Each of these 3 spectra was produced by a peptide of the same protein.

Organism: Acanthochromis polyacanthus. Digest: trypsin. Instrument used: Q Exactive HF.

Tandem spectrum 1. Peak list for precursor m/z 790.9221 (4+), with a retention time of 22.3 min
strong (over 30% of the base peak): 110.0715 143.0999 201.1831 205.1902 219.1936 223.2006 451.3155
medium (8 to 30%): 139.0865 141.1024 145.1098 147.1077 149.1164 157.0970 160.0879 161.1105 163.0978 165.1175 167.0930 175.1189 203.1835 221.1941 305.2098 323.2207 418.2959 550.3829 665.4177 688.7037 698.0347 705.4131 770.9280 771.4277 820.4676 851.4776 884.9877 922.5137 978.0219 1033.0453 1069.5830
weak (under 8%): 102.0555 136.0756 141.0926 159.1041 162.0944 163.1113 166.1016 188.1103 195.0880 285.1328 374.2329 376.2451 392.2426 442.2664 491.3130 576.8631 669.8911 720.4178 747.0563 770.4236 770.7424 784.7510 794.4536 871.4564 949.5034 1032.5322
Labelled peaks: [(110.0715, "imm. H"), (451.3155, "y1"), (305.2098, "tag ion"), (978.0219, "b13++"), (550.3829, "y2"), (922.5137, "y6"), (851.4776, "y5"), (1069.5830, "y7"), (698.0347, "b14+++"), (771.4277, "b9++ isotope"), (705.4131, "b8++"), (770.9280, "b9++"), (884.9877, "b11++"), (665.4177, "y3"), (820.4676, "b10++"), (392.2426, "b1"), (949.5034, "b12++"), (669.8911, "b7++"), (576.8631, "b5++"), (491.3130, "b2"), (770.7424, "b16+++"), (720.4178, "b4"), (747.0563, "b15+++"), (102.0555, "imm. E"), (794.4536, "y4")]
Call: [iTRAQ8plex]-SVTQK[iTRAQ8plex]GEAMVEEGHFAGEDVK[iTRAQ8plex]
Confidence in the match: 99%

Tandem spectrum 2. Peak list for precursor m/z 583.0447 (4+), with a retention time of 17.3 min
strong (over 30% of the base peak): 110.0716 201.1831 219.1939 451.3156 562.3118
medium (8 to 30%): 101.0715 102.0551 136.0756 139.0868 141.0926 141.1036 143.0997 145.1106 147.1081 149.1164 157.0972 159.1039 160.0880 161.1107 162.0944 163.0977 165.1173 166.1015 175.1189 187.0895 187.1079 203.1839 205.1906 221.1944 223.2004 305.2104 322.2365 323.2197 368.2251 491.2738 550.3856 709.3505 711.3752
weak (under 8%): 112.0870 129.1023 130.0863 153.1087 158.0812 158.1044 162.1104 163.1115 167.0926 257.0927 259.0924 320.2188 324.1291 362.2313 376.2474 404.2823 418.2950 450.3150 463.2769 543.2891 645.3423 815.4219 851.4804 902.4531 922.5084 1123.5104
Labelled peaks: [(451.3156, "y1"), (110.0716, "imm. H"), (562.3118, "b3"), (491.2738, "b2"), (305.2104, "tag ion"), (709.3505, "b4"), (102.0551, "imm. E"), (550.3856, "y2"), (362.2313, "b1"), (1123.5104, "b8"), (922.5084, "y6"), (324.1291, "internal EGH"), (851.4804, "y5"), (463.2769, "a2")]
Call: [iTRAQ8plex]-GEAM[Oxidation]VEEGHFAGEDVK[iTRAQ8plex]
Confidence in the match: 99%
Likely co-fragmented peptide: [iTRAQ8plex]-SFFESHPAPAAER/3 at m/z 583.97, with y1 175.1189, y5 543.2891, y7 711.3752, b4 815.4219, b5 902.4531

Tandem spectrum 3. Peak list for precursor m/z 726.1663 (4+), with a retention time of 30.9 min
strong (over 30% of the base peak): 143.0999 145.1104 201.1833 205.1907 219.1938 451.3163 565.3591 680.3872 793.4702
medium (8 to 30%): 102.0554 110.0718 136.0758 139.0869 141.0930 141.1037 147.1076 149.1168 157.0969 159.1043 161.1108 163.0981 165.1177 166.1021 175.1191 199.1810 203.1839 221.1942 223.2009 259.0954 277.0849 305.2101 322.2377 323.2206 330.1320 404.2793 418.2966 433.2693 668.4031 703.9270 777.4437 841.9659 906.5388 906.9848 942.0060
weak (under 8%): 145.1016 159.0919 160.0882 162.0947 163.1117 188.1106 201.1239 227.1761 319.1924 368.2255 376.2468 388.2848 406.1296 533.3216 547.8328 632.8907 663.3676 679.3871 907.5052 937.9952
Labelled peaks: [(451.3163, "y1"), (680.3872, "y3"), (793.4702, "y4"), (565.3591, "y2"), (305.2101, "tag ion"), (703.9270, "b8++"), (102.0554, "imm. E"), (942.0060, "b12++"), (668.4031, "b7++"), (777.4437, "b9++"), (841.9659, "b10++"), (632.8907, "b6++"), (547.8328, "b4++"), (406.1296, "internal M[Oxidation]EE"), (663.3676, "y3-NH3")]
Call: [iTRAQ8plex]-K[iTRAQ8plex]IEDLGAAM[Oxidation]EEALILDNK[iTRAQ8plex]
Confidence in the match: 99%

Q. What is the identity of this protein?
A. Spectrin alpha chain, non-erythrocytic 1 (A0A3Q1EVZ1).